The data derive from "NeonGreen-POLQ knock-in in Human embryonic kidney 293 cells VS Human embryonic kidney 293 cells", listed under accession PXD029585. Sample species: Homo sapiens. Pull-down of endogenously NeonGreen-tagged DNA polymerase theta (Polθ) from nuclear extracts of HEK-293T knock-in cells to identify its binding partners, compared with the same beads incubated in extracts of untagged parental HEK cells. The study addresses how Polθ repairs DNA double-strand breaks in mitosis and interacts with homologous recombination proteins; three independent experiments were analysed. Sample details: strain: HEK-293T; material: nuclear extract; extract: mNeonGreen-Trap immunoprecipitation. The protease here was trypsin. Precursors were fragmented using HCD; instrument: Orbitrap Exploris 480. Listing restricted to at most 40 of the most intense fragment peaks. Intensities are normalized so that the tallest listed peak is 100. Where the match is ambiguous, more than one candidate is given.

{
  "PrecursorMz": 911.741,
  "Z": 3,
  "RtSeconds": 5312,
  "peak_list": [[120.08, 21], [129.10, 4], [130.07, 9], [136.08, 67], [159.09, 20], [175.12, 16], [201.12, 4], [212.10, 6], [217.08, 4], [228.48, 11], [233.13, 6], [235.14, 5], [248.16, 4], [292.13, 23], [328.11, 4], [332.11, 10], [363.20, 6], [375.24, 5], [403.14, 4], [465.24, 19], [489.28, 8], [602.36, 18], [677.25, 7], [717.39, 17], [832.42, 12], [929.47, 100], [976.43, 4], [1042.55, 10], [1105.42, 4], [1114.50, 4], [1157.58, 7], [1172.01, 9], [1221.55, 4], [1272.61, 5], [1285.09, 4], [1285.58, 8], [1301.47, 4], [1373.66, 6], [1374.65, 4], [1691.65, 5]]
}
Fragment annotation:
y1	175.12
y3	375.24
y4	489.28
y5	602.36
y6	717.39
y7	832.42
y8	929.47
y8^2	465.24
y9	1042.55
y10	1157.58
y11	1272.61
y12	1373.66
y19^2	1114.50
y20^2	1172.01
y21^2	1221.55
b3	292.13
b15	1691.65
internal-SI	201.12
internal-TD	217.08
internal-PDD	328.11
internal-TDD	332.11
internal-ATDD	403.14
F immonium	120.08
Y immonium	136.08
W immonium	159.09
Proposed sequence: AGYVDFENGQWATDDIPDDLNSIR with a sodium ion in place of a proton (+21.982 Da) (unlocalised) - 90%
From protein: Double-stranded RNA-specific adenosine deaminase (ADAR, P55265); Position in protein: 444-467; Protein's organism: Homo sapiens; Neutral mass: 2732.201 Da